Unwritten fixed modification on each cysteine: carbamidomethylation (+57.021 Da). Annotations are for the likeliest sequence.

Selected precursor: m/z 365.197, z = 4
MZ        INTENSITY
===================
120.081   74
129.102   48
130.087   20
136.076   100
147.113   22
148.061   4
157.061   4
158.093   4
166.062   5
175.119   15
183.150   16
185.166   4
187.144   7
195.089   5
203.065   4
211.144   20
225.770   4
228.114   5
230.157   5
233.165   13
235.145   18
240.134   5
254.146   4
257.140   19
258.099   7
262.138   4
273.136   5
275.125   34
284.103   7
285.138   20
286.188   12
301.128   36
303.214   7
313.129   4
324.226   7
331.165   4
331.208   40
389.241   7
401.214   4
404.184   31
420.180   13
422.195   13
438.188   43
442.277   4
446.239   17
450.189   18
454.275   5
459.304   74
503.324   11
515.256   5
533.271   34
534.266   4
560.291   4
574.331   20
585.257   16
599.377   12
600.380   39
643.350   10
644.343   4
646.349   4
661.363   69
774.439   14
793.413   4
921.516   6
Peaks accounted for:
mz,ion
147.11,y1
303.21,y2
459.30,y4
230.16,y4++
574.33,y5
661.36,y6
921.52,y8
129.10,y1-H2O
130.09,y1-NH3
286.19,y2-NH3
442.28,y4-NH3
643.35,y6-H2O
235.15,a2
203.07,int(SD)
273.14,int(YH-CO)
275.13,int(HH)
301.13,int(YH)
422.20,int(HHF)
438.19,int(YHH)
585.26,int(YHHF)
120.08,imm(F)
136.08,imm(Y)
Best match: VYHHFISDGVRK
P(correct): 99%
Modifications: none
Chemical formula: C67H100N20O17
Monoisotopic mass: 1456.7575 Da
Protein: Complement C3 (C3, P01024)
Measured neutral mass: 1456.759 Da

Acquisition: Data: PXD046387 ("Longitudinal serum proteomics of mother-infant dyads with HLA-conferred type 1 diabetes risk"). The sample was taken from Homo sapiens. The sample: material: serum; clinical group: HLA-conferred type 1 diabetes risk. The digestion used trypsin. Instrument: Q Exactive HF, HCD.